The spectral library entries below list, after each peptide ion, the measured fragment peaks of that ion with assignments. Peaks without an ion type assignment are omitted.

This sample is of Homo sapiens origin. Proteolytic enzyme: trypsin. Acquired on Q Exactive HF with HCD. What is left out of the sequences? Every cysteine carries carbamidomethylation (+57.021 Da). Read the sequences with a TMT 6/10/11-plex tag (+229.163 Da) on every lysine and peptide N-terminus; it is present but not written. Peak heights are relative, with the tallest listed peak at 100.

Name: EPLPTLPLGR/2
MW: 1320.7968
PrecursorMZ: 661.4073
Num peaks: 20
158.092 7 y1-NH3
175.119 20 y1
230.170 100 intact tag
268.165 4 int PLG
294.181 7 int LPT-H2O
312.192 6 int LPT
331.218 35 a1
359.213 35 b1
425.251 16 y4-NH3
442.277 10 y4
456.266 12 b2
522.329 3 int PLPTL
541.355 6 a3
555.362 4 y5
569.350 13 b3
749.440 5 b5-H2O
753.462 14 y7
767.450 9 b5
880.534 4 b6
963.599 31 y9
Probability: 0.99

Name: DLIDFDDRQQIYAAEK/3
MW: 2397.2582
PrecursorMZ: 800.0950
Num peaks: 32
120.081 11 imm(F)
136.076 13 imm(Y)
230.170 100 intact tag
235.108 7 int YA
257.124 5 int QQ
263.103 5 int DF
345.197 95 b1
376.276 61 y1
430.286 24 a2
458.281 58 b2
505.319 20 y2
543.371 10 a3
571.366 35 b3
576.356 29 y3
610.311 6 b8^2
647.393 36 y4
659.869 6 y9-NH3^2
668.383 28 y9^2
686.392 80 b4
725.896 43 y10^2
738.367 21 b10^2
794.913 5 b11^2
810.456 44 y5
833.460 15 b5
856.944 16 y12^2
876.444 9 b12^2
911.963 6 b13^2
923.540 14 y6
948.488 40 b6
1051.598 6 y7
1063.515 19 b7
1202.589 6 b8-NH3
Probability: 0.99